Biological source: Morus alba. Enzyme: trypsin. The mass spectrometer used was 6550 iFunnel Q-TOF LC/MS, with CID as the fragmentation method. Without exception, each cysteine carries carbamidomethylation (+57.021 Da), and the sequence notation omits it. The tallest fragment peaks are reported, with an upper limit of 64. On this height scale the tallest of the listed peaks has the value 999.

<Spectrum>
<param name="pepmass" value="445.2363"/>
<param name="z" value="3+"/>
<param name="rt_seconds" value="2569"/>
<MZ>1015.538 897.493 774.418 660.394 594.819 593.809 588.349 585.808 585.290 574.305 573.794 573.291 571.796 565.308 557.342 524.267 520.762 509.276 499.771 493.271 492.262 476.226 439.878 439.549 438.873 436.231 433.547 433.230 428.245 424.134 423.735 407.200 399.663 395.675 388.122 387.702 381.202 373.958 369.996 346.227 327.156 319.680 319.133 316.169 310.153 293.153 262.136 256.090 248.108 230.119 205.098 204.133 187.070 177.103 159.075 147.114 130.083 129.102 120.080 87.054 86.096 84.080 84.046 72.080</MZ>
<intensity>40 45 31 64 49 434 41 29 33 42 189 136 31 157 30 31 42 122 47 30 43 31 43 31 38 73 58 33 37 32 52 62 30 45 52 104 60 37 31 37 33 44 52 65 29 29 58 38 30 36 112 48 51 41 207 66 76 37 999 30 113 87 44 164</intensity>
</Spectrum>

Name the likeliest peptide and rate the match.
1) FGNLQHIYVDK (0.99)

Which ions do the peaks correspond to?
72.080 (V immonium), 84.080 (K-NH3 immonium), 86.096 (L/I immonium), 87.054 (N immonium), 120.080 (F immonium), 129.102 (y1-H2O), 147.114 (y1), 177.103 (a2), 205.098 (b2), 262.136 (y2), 499.771 (y8-NH3++), 524.267 (y4), 565.308 (y9++), 585.290 (b10-H2O++), 593.809 (y10++), 774.418 (y6), 1015.538 (y8)

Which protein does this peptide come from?
RNA-binding protein 39 (L484_008358, W9S5F8, Morus notabilis), residues 415 to 425.

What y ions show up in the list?
y1, y2, y4, y6, y8, y9 and y10.